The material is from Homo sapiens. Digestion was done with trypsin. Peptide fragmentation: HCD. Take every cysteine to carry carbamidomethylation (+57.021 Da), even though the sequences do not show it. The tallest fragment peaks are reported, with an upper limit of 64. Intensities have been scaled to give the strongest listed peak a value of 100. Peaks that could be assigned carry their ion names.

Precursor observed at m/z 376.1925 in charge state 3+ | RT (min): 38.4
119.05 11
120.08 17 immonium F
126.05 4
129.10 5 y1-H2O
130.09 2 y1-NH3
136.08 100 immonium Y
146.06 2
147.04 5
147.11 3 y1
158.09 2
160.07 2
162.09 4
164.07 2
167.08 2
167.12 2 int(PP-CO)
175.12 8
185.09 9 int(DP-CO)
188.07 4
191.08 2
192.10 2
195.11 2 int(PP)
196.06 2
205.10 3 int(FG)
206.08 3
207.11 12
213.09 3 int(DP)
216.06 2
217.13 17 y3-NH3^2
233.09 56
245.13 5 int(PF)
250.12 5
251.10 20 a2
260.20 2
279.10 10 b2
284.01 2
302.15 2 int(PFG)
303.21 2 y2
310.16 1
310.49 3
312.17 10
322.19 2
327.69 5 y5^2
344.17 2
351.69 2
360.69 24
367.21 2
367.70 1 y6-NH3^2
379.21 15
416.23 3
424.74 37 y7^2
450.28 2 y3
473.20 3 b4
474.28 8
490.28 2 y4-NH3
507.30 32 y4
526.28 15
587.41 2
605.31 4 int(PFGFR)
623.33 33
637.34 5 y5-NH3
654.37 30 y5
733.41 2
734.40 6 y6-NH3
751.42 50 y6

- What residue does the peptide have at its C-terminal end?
  K (lysine).

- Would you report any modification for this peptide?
  No, nothing to report.

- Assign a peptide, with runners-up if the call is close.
  YDPPFGFRK
Match confidence: secure

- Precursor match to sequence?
  The mass error is -4.5 ppm, as the calculated m/z is 376.1942.